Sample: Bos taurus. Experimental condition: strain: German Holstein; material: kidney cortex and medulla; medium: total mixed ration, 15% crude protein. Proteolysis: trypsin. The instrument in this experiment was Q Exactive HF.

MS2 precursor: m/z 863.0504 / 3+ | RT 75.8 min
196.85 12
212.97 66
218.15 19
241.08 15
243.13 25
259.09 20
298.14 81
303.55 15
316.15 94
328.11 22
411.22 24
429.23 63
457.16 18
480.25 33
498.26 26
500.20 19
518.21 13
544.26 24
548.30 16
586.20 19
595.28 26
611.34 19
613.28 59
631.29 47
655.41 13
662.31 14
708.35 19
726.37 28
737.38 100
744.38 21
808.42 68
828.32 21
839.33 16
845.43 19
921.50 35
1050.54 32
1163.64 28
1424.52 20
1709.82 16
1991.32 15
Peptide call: EEFASTC(+71.04)PDDEEIELAYEQVAK 0.90
Modifications: propionamide on C7 | Chemical formula: C111H167N25O44S | Theoretical neutral mass: 2586.1319 Da | Precursor mass error: -1.0 ppm | Bonds covered: 8 of 21 | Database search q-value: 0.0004 | Order taken from the database: F3-C7, P8-E12, Y17-V20, A21-K22
Fragment ions:
218.15	y2
241.08	b2-H2O
259.09	b2
328.11	internal PDD
457.16	internal PDDE
586.20	internal PDDEE
737.38	y6
808.42	y7
839.33	b7
921.50	y8
1050.54	y9
1163.64	y10
1424.52	b12